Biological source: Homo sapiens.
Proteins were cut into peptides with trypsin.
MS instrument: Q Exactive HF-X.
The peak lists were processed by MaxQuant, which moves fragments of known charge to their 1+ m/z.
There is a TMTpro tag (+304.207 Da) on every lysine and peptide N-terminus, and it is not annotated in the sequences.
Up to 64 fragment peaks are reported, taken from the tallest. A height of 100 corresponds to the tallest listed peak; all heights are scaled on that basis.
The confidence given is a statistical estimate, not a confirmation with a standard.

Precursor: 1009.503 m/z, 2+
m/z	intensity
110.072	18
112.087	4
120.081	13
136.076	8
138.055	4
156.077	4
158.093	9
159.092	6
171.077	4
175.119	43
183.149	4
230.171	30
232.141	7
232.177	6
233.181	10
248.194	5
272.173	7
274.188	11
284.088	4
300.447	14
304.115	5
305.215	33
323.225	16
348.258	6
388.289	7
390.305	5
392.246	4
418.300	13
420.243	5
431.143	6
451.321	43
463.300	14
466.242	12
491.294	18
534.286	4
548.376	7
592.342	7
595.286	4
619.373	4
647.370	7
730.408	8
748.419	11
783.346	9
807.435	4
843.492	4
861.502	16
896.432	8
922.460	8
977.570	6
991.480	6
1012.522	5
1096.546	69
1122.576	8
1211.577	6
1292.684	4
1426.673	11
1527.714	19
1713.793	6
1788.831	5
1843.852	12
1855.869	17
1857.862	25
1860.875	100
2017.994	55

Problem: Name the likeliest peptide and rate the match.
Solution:
#1 WTSQDSLLGMEFSGR, 99%

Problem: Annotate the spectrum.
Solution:
175.119	y1
232.141	y2
466.242	y4
595.286	y5
783.346	y7
896.432	y8
1096.546	y10
1211.577	y11
1426.673	y13
1527.714	y14
491.294	b1
592.342	b2
807.435	b4
922.460	b5
1122.576	b7
1292.684	b9
158.093	y1-NH3
991.480	b6-H2O
463.300	a1
2017.994	prec
112.087	imm R-NH3
120.081	imm F
159.092	imm W
305.215	tag ion

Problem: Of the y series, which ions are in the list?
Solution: y1, y2, y4, y5, y7, y8, y10, y11, y13 and y14.